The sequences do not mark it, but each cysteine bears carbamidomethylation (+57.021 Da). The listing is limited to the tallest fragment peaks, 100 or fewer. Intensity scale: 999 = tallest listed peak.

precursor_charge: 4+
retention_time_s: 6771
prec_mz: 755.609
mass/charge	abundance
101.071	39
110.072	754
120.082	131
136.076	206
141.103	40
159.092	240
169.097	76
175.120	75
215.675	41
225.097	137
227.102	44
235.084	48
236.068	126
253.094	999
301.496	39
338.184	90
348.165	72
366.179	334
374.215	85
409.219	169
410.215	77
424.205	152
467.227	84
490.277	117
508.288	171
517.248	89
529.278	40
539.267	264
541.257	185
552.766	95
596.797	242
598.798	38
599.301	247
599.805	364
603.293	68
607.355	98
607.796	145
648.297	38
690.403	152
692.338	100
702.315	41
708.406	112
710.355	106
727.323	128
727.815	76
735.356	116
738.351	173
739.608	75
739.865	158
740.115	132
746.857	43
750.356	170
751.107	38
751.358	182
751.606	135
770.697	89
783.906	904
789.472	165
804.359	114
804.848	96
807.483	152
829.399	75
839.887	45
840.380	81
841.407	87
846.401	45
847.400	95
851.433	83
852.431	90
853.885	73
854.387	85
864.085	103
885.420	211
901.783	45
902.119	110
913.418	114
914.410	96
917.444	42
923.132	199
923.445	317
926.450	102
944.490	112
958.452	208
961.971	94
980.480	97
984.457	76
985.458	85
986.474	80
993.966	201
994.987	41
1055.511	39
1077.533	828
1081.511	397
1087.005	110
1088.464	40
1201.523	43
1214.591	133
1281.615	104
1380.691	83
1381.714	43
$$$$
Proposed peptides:
  DHLTAATHWASM[Oxidation]DPGVVHPELNGAAYSR - 99%
Modifications: oxidation on M12; Elemental formula: C131H195N39O42S; Monoisotopic mass: 3018.4043 Da; Share of listed intensity explained: 63%; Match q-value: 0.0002; Protein's organism: Gallus gallus
Marked peaks:
y1	175.120
y7	738.351
y8	851.433
y9	980.480
y10	1077.533
y10++	539.267
y11	1214.591
y11++	607.796
y15++	783.906
y16++	841.407
y18++	958.452
y19++	993.966
y20++	1087.005
y21+++	770.697
y25+++	885.420
y26+++	923.132
b2	253.094
b3	366.179
b4	467.227
b7	710.355
b8	847.400
b8++	424.205
b9++	517.248
b10++	552.766
b13++	727.323
b15++	804.359
b16++	853.885
b18+++	648.297
y11-H2O++	598.798
y18-CH4SO++	926.450
y19-CH4SO++	961.971
y19-NH3++	985.458
b2-H2O	235.084
b3-H2O	348.165
b7-H2O	692.338
b8-H2O	829.399
a2	225.097
a3	338.184
p-CH4SO++++	739.608
p-H2O++++	751.107
p-NH3++++	751.358
internal-PE	227.102
internal-PGVVH	490.277
Imm-H	110.072
Imm-Y	136.076
Imm-W	159.092
p-CH4SO++++ isotope	739.865
p-CH4SO++++ 2nd isotope	740.115
p-NH3++++ isotope	751.606
y8 isotope	852.431
b16++ isotope	854.387

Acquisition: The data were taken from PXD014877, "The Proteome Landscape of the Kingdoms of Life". Experimental condition: organism: Gallus gallus; fraction: high-pH fraction 7. Protein cleavage by trypsin. Instrument used: Q Exactive. Fragmentation used: HCD.